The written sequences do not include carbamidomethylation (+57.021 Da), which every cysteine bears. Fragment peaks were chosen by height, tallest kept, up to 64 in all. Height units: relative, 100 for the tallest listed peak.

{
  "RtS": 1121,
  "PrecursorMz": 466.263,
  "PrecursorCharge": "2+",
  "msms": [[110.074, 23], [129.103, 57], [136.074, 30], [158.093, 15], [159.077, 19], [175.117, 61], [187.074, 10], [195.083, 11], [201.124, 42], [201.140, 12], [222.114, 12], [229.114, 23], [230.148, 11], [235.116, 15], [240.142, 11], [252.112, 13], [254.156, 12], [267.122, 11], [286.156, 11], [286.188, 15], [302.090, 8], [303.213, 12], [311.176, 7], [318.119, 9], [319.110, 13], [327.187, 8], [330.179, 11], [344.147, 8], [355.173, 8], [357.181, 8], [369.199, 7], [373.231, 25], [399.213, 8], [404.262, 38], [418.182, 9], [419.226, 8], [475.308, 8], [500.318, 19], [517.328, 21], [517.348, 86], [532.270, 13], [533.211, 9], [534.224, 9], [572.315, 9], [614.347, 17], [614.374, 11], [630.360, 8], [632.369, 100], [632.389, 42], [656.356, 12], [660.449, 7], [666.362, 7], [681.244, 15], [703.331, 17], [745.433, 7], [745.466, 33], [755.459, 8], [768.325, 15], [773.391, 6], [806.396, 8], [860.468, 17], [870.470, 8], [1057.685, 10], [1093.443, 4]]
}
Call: ADIDLTKR
Assignment confidence: 75%
Runners-up: ADLDITKR [25%]
Leucine and isoleucine cannot be told apart here.
Measured neutral mass: 930.511 Da
What each peak is, assuming the first:
158.093  y1-NH3
159.077  a2
175.117  y1
187.074  b2
286.188  y2-NH3
303.213  y2
344.147  internal-DID
373.231  y6++
404.262  y3
500.318  y4-NH3
517.348  y4
632.369  y5
745.466  y6
860.468  y7

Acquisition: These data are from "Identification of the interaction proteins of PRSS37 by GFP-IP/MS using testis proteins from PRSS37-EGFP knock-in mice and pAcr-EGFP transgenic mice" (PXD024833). Organism: Mus musculus. The sample: material: testis; genotype: pAcr-EGFP transgenic; extract: anti-GFP immunoprecipitation. The protease used was trypsin. Run on TripleTOF 5600.